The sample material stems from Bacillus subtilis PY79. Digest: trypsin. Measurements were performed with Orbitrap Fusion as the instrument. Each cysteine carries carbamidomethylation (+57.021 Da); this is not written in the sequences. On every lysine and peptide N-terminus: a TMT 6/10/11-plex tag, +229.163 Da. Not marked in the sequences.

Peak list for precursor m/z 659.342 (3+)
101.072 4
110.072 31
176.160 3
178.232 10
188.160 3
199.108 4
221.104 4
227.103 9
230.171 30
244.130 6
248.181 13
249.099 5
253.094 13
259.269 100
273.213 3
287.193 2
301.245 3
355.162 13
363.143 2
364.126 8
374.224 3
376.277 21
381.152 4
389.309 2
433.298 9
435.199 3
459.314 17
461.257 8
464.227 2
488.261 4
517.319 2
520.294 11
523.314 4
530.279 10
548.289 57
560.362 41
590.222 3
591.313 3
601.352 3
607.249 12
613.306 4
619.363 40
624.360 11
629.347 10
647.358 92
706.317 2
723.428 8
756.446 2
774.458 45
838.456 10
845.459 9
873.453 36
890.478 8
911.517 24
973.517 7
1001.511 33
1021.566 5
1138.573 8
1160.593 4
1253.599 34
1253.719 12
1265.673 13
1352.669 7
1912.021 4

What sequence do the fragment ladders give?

The precursor ion at m/z 659.342 carries charge 3+, so its neutral mass is 1975.004 Da.

y series | from C-terminus | start H2O + H+ (19.018):
y1 376.277: +357.259 = K(+229.16)
y2 523.314: +147.037 = M(+15.99)
y3 624.360: +101.046 = T
y4 723.428: +99.068 = V
y5 838.456: +115.028 = D
Beyond the last y ion, up to the whole peptide (MH+): 1137.56 = a gap that this step does not resolve

b-ion series, N-terminus onward, starting at 1.007 (a proton):
b1 287.193: +286.186 = G with the terminal +229.16
b2 374.224: +87.031 = S
b3 461.257: +87.033 = S
b4 548.289: +87.032 = S
b5 647.358: +99.069 = V
b7 873.453: +226.095 = a gap that fits E + P (order open)
b8 1001.511: +128.058 = Q
b9 1138.573: +137.062 = H
b10 1253.599: +115.026 = D
b11 1352.669: +99.070 = V
Whole peptide (MH+, less water) minus the last b ion: 605.33 = a gap that this step does not resolve

Putting the steps together: GSSSV[226.095]QHDVTM(+15.99)K. This is not a full sequence.

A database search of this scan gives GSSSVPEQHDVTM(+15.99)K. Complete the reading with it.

The gap of 226.095 is PE, calculated 226.095.
Its calculated mass is 1975.009 Da, and the precursor gives 1975.004.

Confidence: 99%
Annotated peaks: 101.072 = imm. Q | 110.072 = imm. H | 199.108 = internal PE-CO | 227.103 = internal PE | 230.171 = tag ion | 253.094 = internal HD | 287.193 = b1 | 355.162 = internal PEQ | 374.224 = b2 | 376.277 = y1 | 381.152 = internal QHD | 459.314 = y2-CH4SO | 461.257 = b3 | 488.261 = y6^2 | 520.294 = a4 | 523.314 = y2 | 530.279 = b4-H2O | 548.289 = b4 | 560.362 = y3-CH4SO | 607.249 = internal PEQHD | 619.363 = a5 | 624.360 = y3 | 629.347 = b5-H2O | 647.358 = b5 | 706.317 = internal PEQHDV | 723.428 = y4 | 774.458 = y5-CH4SO | 838.456 = y5 | 845.459 = a7 | 873.453 = b7 | 911.517 = y6-CH4SO | 973.517 = a8 | 1001.511 = b8 | 1138.573 = b9 | 1253.599 = b10 | 1265.673 = y9-CH4SO | 1352.669 = b11